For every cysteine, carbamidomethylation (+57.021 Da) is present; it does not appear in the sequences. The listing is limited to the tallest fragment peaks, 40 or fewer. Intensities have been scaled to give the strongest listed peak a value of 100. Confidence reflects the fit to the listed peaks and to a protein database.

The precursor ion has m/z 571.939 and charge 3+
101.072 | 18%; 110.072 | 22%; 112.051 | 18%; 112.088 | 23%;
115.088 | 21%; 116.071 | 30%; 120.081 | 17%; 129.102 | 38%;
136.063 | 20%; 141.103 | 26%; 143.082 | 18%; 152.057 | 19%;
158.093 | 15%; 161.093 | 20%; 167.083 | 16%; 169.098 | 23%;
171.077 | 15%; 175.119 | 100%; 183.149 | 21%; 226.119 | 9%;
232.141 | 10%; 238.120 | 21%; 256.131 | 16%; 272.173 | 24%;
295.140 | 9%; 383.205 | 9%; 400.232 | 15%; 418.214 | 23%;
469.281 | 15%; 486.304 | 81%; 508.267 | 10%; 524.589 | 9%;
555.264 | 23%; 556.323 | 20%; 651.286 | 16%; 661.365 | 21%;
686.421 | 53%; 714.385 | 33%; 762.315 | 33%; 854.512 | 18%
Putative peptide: AS[Phospho]PHGDSQPASIPITR (favoured, 65%); ASPHGDS[Phospho]QPASIPITR (outside chance, 25%)
Too few site-determining ions to place the modification firmly.
Organism: Neurospora crassa
Observed mass: 1712.795 Da
Peak annotations (top candidate):
101.072 | 18% <imm. Q>; 110.072 | 22% <imm. H>; 112.051 | 18% <unassigned>; 112.088 | 23% <imm. R-17>;
115.088 | 21% <unassigned>; 116.071 | 30% <unassigned>; 120.081 | 17% <unassigned>; 129.102 | 38% <unassigned>;
136.063 | 20% <unassigned>; 141.103 | 26% <unassigned>; 143.082 | 18% <unassigned>; 152.057 | 19% <unassigned>;
158.093 | 15% <y1-17>; 161.093 | 20% <unassigned>; 167.083 | 16% <unassigned>; 169.098 | 23% <unassigned>;
171.077 | 15% <unassigned>; 175.119 | 100% <y1>; 183.149 | 21% <unassigned>; 226.119 | 9% <unassigned>;
232.141 | 10% <unassigned>; 238.120 | 21% <b3-98>; 256.131 | 16% <PAS internal>; 272.173 | 24% <unassigned>;
295.140 | 9% <unassigned>; 383.205 | 9% <unassigned>; 400.232 | 15% <unassigned>; 418.214 | 23% <unassigned>;
469.281 | 15% <y4-17>; 486.304 | 81% <y4>; 508.267 | 10% <unassigned>; 524.589 | 9% <unassigned>;
555.264 | 23% <unassigned>; 556.323 | 20% <unassigned>; 651.286 | 16% <unassigned>; 661.365 | 21% <unassigned>;
686.421 | 53% <y6>; 714.385 | 33% <unassigned>; 762.315 | 33% <b8-98>; 854.512 | 18% <y8>

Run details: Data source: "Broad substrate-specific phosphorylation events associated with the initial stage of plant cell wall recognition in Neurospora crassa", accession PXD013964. Organism: Neurospora crassa. The sample: strain: FGSC 2489; genotype: wild type; medium: Vogel's salts, pre-grown on 2% sucrose; treatment: D-xylose; dose: 2 mM; time: 2 minute; extract: IMAC phosphopeptide enrichment. The proteins underwent trypsin digestion. The mass spectrometer used for acquisition was Q Exactive.